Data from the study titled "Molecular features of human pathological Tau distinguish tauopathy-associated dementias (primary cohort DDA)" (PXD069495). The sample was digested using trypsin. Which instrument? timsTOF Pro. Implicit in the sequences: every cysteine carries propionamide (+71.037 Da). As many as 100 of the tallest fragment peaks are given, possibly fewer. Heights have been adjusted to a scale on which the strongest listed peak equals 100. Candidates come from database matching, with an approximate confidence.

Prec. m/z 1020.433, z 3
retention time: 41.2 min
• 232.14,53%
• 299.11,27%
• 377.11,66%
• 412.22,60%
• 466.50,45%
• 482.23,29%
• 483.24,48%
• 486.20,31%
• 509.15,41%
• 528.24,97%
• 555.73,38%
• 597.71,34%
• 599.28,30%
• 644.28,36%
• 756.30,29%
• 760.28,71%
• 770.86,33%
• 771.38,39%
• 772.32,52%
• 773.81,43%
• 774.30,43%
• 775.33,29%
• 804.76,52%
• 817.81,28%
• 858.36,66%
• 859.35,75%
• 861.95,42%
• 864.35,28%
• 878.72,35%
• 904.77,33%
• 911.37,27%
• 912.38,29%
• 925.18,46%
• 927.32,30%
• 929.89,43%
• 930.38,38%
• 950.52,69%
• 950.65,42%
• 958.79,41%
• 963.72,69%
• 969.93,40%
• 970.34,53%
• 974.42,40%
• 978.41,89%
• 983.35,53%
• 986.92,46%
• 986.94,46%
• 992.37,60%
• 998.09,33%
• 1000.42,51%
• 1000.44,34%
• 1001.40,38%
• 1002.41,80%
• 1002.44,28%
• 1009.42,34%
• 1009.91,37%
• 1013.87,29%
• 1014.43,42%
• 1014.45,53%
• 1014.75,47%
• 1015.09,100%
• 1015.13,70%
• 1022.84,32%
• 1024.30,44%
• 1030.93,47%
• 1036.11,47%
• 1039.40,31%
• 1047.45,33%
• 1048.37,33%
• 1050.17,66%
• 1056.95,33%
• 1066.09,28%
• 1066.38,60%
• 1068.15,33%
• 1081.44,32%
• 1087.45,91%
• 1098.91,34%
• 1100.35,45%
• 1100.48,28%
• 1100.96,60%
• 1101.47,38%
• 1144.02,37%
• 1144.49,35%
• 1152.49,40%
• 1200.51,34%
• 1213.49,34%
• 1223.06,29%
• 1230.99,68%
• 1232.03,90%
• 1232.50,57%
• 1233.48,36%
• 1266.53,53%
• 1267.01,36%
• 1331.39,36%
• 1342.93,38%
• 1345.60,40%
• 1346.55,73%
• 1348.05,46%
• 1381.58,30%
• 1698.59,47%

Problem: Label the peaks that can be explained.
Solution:
p-NH3 3+ 13C 1015.09
b5 528.24
y9 1087.45
b22 2+ 1232.03
b18-NH3 2+ 978.41
b13 2+ 760.28
y25 3+ 963.72
y21 2+ 1230.99
b15 2+ 858.36
internal CDS 377.11
y2 232.14
y22 2+ 1266.53
y8 1000.42
p-NH3 3+ 1014.75
b18 2+ 986.92
p-H2O 3+ 1014.43
y17 2+ 969.93
b17 2+ 930.38
y11 2+ 644.28
y14 2+ 770.86
y18 2+ 1056.95
b6 599.28
y4 482.23
b7-NH3 756.30
y19 2+ 1100.48

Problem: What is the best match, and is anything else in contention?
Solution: LGNNEACSSCHCSPVGSLSTQCDSYGR (prob. 99%)